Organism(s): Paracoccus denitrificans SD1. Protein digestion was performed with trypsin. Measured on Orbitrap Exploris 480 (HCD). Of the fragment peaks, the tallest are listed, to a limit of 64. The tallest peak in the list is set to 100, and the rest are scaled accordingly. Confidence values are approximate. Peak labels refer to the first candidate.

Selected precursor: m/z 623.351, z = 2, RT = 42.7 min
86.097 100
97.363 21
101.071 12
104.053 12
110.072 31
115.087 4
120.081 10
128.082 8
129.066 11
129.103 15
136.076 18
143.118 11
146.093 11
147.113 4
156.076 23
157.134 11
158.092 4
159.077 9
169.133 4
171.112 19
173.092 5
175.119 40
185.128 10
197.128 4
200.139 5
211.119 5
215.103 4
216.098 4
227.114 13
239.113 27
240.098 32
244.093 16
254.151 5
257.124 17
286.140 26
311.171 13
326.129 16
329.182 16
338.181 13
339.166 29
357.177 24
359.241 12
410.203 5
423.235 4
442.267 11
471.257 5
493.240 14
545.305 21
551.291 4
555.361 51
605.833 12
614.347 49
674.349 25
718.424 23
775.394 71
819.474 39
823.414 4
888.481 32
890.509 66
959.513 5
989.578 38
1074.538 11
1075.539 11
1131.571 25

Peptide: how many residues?
11 amino acid residues.

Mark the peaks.
y1 +R (175.119); y3 +LA (359.241); y5 +PV (555.361); y6 +Y (718.424); y7 +T (819.474); y8 +A (890.509); y9 +V (989.578); b2 +QQ (257.124); y1-NH3 (158.092); b2-H2O (239.113); b2-NH3 (240.098); b3-H2O (338.181); b3-NH3 (339.166); b4-NH3 (410.203); a1 (101.071); parent-H2O²⁺ (614.347); internal LA-CO (157.134); internal PV-CO (169.133); internal AT (173.092); internal LA (185.128); internal PV (197.128); Imm-L/I (86.097); Imm-Y (136.076)

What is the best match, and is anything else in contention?
QQVATYPVLAR [99%]
Likely interfering peptide: IGDALTEGEALR, charge 2, m/z 622.83; its peaks: b2 (171.112); b3 (286.140); b4 (357.177); y5 (545.305); y6 (674.349); y7 (775.394); y8 (888.481); y9 (959.513); y10 (1074.538); y11 (1131.571)